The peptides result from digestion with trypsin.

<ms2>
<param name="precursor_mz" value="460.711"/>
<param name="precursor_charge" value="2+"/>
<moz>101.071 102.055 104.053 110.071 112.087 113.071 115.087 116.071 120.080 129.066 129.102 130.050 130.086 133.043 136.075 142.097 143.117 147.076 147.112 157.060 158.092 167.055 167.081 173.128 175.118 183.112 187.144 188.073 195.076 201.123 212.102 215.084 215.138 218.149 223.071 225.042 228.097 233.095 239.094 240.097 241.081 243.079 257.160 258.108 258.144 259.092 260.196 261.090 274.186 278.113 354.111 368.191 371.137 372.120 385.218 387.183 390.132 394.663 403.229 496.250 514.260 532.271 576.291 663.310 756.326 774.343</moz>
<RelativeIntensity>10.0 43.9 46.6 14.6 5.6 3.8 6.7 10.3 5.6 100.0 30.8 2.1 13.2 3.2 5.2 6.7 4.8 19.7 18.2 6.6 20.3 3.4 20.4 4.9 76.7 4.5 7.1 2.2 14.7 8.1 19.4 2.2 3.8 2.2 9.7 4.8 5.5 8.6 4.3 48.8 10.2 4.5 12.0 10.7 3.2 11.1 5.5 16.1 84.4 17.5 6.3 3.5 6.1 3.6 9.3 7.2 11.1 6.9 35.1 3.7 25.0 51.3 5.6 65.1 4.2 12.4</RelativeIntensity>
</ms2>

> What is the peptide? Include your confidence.
EQMEEVR
Confidence in the match: very high
Close rivals: -

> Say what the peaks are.
mz,ion
274.186,y2
175.118,y1
663.310,y5
532.271,y4
240.097,b2-H2O
104.053,imm. M
102.055,a1
403.229,y3
514.260,y4-H2O
158.092,y1-NH3
261.090,int(ME)
774.343,y6-NH3
257.160,y2-NH3
390.132,int(MEE)
259.092,int(EE)
258.108,b2
241.081,b2-NH3
101.071,imm. Q
385.218,y3-H2O
233.095,int(ME-CO)
387.183,y6-H2O^2
371.137,b3-H2O
112.087,imm. R-NH3
243.079,int(ME-H2O)
372.120,b3-NH3